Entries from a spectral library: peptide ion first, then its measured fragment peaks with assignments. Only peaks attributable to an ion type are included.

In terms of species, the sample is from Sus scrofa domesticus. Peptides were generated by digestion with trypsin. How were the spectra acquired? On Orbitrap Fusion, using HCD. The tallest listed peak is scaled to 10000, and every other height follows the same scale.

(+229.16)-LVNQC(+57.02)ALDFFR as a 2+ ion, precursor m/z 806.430
[120.081,3533] "immonium F";
[158.092,832] "y1-17";
[175.119,3708] "y1";
[230.170,10000] "tag ion";
[267.149,798] "internal-FF-28";
[295.144,398] "internal-FF";
[300.155,346] "internal-ALD";
[305.161,1428] "y2-17";
[315.259,3169] "a1";
[322.187,569] "y2";
[343.254,5210] "b1";
[414.327,740] "a2";
[442.322,2357] "b2";
[452.229,477] "y3-17";
[469.255,7368] "y3";
[556.364,1614] "b3";
[567.255,521] "y4-17";
[584.282,680] "y4";
[656.426,400] "a4";
[684.422,1449] "b4";
[768.401,747] "y6";
[797.916,882] "prec-17^2+";
[816.459,479] "a5";
[844.452,1399] "b5";
[915.488,1576] "b6";
[928.431,748] "y7";
[1028.573,782] "b7";
[1056.486,529] "y8";
[1143.597,2795] "b8";
[1153.502,450] "y9-17";
[1170.530,1559] "y9";
[1269.597,1658] "y10"
Chance of being right: 99%

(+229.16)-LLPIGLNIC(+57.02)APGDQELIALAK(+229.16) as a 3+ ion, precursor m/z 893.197
[230.170,8101] "tag ion";
[258.108,1183] "internal-QE";
[270.108,3464] "internal-PGD";
[315.259,1548] "a1";
[343.254,4253] "b1";
[376.275,9121] "y1";
[398.167,3643] "internal-PGDQ";
[447.313,8462] "y2";
[456.338,6567] "b2";
[527.209,4114] "internal-PGDQE";
[560.396,6445] "y3";
[631.433,10000] "y4";
[640.293,1858] "internal-PGDQEL";
[666.475,3171] "b4";
[723.496,7271] "b5";
[744.517,4397] "y5";
[836.580,3650] "b6";
[857.601,1765] "y6";
[950.622,5376] "b7";
[1063.704,2299] "b8";
[1223.735,3032] "b9";
[1294.775,2419] "b10"
Chance of being right: 99%

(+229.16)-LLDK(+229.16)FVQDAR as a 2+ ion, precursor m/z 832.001
[120.080,608] "immonium F";
[158.092,597] "y1-17";
[175.118,2840] "y1";
[229.129,598] "y2-17";
[230.170,10000] "tag ion";
[246.156,8996] "y2";
[315.259,1057] "a1";
[343.254,1700] "b1";
[456.338,574] "b2";
[546.822,1246] "y7^2+";
[571.366,1758] "b3";
[709.427,1119] "b8^2+";
[735.381,509] "y6";
[1092.636,1288] "y7";
[1417.850,1439] "b8"
Chance of being right: 99%

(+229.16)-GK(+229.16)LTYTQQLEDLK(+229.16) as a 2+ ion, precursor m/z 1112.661
[230.170,10000] "tag ion";
[287.192,378] "b1";
[376.275,4242] "y1";
[489.360,7915] "y2";
[604.387,1904] "y3";
[616.455,1281] "a2";
[625.880,471] "b7^2+";
[644.448,2358] "b2";
[689.907,893] "b8^2+";
[729.536,691] "a3";
[733.429,1599] "y4";
[757.534,1469] "b3";
[810.975,347] "b10^2+";
[840.576,306] "b4-18";
[846.512,997] "y5";
[858.580,1279] "b4";
[868.485,1697] "b11^2+";
[969.566,588] "y12^2+";
[974.567,523] "y6";
[993.646,613] "a5";
[1021.641,1000] "b5";
[1084.620,375] "y7-18";
[1102.630,518] "y7";
[1103.649,1333] "prec-18^2+";
[1122.692,665] "b6";
[1203.669,546] "y8";
[1250.749,516] "b7";
[1366.737,379] "y9";
[1378.806,568] "b8";
[1467.782,406] "y10";
[1735.963,409] "b11"
Chance of being right: 99%

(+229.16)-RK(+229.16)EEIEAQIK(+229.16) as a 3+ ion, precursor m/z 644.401
[230.170,10000] "tag ion";
[376.275,3909] "y1";
[386.271,723] "b1";
[436.790,1320] "b3^2+";
[489.359,1767] "y2";
[492.798,679] "b4-17^2+";
[501.311,2977] "b4^2+";
[617.422,726] "y3";
[638.396,1571] "prec-18^3+";
[638.725,7733] "prec-17^3+";
[657.893,1047] "b7^2+";
[688.454,2017] "y4";
[713.411,1333] "b8-17^2+";
[721.922,2432] "b8^2+";
[817.494,1156] "y5";
[930.584,690] "y6"
Chance of being right: 99%